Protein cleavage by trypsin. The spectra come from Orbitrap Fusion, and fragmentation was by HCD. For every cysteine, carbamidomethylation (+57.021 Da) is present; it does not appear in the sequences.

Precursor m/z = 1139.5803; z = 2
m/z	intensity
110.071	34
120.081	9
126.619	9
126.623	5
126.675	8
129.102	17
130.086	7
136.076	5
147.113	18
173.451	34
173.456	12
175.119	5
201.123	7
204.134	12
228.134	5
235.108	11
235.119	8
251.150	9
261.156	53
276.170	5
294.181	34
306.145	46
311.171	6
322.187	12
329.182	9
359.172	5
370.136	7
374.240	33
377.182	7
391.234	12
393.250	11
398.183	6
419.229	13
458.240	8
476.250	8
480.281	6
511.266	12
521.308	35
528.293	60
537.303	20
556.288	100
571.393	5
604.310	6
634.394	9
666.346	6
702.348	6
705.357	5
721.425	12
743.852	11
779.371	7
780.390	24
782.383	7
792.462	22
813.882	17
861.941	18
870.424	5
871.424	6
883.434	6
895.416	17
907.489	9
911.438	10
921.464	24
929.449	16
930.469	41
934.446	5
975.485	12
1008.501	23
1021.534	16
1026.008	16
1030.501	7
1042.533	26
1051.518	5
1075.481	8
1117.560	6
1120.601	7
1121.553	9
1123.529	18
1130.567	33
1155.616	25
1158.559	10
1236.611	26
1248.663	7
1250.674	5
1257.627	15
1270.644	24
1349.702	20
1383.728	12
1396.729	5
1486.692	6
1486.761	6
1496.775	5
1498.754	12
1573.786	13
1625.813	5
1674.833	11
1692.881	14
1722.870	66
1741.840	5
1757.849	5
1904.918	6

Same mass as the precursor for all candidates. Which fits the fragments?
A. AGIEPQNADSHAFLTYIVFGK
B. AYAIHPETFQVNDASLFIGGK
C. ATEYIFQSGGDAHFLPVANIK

(B)

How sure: firm
Identified fragments: b5 = 556.288, y16 = 1722.870, a5 = 528.293, y3 = 261.156, b3 = 306.145, y17^2 = 930.469, y5 = 521.308, imm(H) = 110.071, y4 = 374.240, parent-H2O^2 = 1130.567, y17-H2O^2 = 921.464, y8 = 792.462, y16^2 = 861.941, y1 = 147.113, b15-H2O^2 = 813.882, y1-H2O = 129.102, y10 = 1021.534, b11 = 1257.627, b4 = 419.229, y7 = 721.425, a4 = 391.234, internal AIH = 322.187, y2 = 204.134, y10^2 = 511.266, b2 = 235.108, b13^2 = 743.852, b10 = 1158.559, imm(F) = 120.081, y9 = 907.489, y6 = 634.394, internal IH = 251.150, internal HP = 235.119, y1-NH3 = 130.086, internal TFQ = 377.182, b14^2 = 779.371, y11 = 1120.601, b9 = 1030.501, internal SL = 201.123, b7 = 782.383, y12 = 1248.663, internal PETFQV = 702.348, b13 = 1486.692, b17 = 1904.918, b8 = 883.434, y14 = 1496.775, y15 = 1625.813, imm(Y) = 136.076, internal TFQ-H2O = 359.172, b16 = 1757.849, b16-H2O^2 = 870.424
Likely also present: AGVTFQTSHLLDIDNEGSVFK, 2+, precursor 1139.57. Ions: b3 = 228.134, y2 = 294.181, b4 = 329.182, y3 = 393.250, b5 = 476.250, y4 = 480.281, y5 = 537.303, b6 = 604.310, y6 = 666.346, b7 = 705.357, y7 = 780.390, y8 = 895.416, b9 = 929.449, y9 = 1008.501, b10 = 1042.533, y10 = 1123.529, b11 = 1155.616, y11 = 1236.611, b12 = 1270.644, y12 = 1349.702, b13 = 1383.728, y13 = 1486.761, b14 = 1498.754, y14 = 1573.786, y15 = 1674.833, b16 = 1741.840